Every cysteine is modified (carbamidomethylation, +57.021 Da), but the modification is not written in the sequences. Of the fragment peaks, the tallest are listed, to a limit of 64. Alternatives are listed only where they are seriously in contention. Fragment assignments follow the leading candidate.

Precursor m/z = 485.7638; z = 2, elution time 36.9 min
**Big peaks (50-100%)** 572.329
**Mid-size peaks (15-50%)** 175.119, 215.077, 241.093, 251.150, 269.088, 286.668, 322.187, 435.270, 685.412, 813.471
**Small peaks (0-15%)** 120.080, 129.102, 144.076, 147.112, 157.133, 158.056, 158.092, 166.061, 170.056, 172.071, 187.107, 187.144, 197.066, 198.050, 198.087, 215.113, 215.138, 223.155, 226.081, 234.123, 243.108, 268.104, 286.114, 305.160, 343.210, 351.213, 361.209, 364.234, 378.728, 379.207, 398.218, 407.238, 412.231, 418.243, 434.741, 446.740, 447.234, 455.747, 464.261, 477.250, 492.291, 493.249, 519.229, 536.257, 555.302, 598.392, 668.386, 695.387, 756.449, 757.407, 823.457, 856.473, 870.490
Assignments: y_1 +R = 175.119; y_2 +F = 322.187; y_3 +I = 435.270; y_4 +H = 572.329; y_4^2 = 286.668; y_5 +I = 685.412; y_5^2 = 343.210; y_6 +A = 756.449; y_6^2 = 378.728; y_7 +G = 813.471; y_7^2 = 407.238; b_1 +(+43.01)-N = 158.056; b_2 +G = 215.077; b_3 +A = 286.114; b_5 +IH = 536.257; y_1-NH3 = 158.092; y_2-NH3 = 305.160; y_3-NH3 = 418.243; y_4-NH3 = 555.302; y_5-NH3 = 668.386; b_2-H2O = 197.066; b_2-NH3 = 198.050; b_3-H2O = 268.104; b_3-NH3 = 269.088; b_5-NH3 = 519.229; parent-NH3^2 = 477.250; int. IH-CO = 223.155; int. IH = 251.150; int. IHI = 364.234; int. GAIH = 379.207; int. HIF = 398.218; immonium F = 120.080
Suggested sequence: (+43.01)-NGAIHIFR, secure, 99%
Modified residues: carbamylation on the N-terminus
Calculated mass: 969.5144 Da
Mass error: -1.4 ppm
Intensity explained: 79%
Backbone bonds with an ion: 7 of 7
Species: Homo sapiens
Order not fixed by the main ion series: none

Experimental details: The sample comes from Homo sapiens. Proteolysis: trypsin. These are HCD spectra.